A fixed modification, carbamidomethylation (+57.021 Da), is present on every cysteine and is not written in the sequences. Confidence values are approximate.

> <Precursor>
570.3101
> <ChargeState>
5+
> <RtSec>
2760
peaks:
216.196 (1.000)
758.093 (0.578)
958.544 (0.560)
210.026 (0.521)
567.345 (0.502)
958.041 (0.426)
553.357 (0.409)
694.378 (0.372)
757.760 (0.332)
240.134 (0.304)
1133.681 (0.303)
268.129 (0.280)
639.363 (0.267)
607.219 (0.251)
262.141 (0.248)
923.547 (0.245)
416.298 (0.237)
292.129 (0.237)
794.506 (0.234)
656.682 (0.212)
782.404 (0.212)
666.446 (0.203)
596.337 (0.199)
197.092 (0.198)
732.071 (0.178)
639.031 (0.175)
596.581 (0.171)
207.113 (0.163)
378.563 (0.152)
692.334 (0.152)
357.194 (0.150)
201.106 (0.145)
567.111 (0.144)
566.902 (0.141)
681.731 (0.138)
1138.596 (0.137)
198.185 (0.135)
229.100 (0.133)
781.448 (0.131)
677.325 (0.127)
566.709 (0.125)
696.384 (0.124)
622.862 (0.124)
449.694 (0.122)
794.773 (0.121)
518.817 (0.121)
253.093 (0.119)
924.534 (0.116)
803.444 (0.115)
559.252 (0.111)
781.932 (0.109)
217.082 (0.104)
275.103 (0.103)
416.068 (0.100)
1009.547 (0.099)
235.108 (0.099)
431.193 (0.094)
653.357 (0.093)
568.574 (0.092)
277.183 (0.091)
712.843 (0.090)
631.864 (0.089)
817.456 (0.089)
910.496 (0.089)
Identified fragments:
416.298 → y3 +KIR
553.357 → y4 +H
277.183 → y4^2+
666.446 → y5 +I
794.506 → y6 +Q
923.547 → y7 +E
518.817 → y8^2+ +L
1133.681 → y9 +P
567.345 → y9^2+
378.563 → y9^3+
631.864 → y10^2+ +E
696.384 → y11^2+ +E
781.448 → y13^2+ +GL
958.041 → y17^2+
639.031 → y17^3+
681.731 → y18^3+ +K
757.760 → y20^3+ +PM
622.862 → y10-H2O^2+
197.092 → b2-H2O
268.129 → b3-H2O
431.193 → b4-H2O
559.252 → b5-H2O
566.709 → parent-H2O^5+
566.902 → parent-NH3^5+
357.194 → int. PMK
639.363 → int. PMKPGK
758.093 → y20^3+ isotope
958.544 → y17^2+ isotope
Candidates, best first:
1. [+42.0106]-ATAYQPMKPGKAGLEEPLEQIHKIR: firm, 99%
Mods: acetylation on the N-terminus
Precursor mass error: +1.0 ppm
Neutral mass: 2846.514 Da

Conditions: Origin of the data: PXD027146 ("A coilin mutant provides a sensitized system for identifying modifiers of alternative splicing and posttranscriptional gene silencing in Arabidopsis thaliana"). The sample derives from Arabidopsis thaliana. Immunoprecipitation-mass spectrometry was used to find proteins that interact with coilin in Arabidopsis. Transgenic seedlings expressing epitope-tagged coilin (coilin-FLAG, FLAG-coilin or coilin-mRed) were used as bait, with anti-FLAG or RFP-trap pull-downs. Recorded for this sample: strain: Col-0; material: seedlings; time: 2 weeks old. The protease here was trypsin. Precursors were fragmented using HCD; instrument: Q Exactive.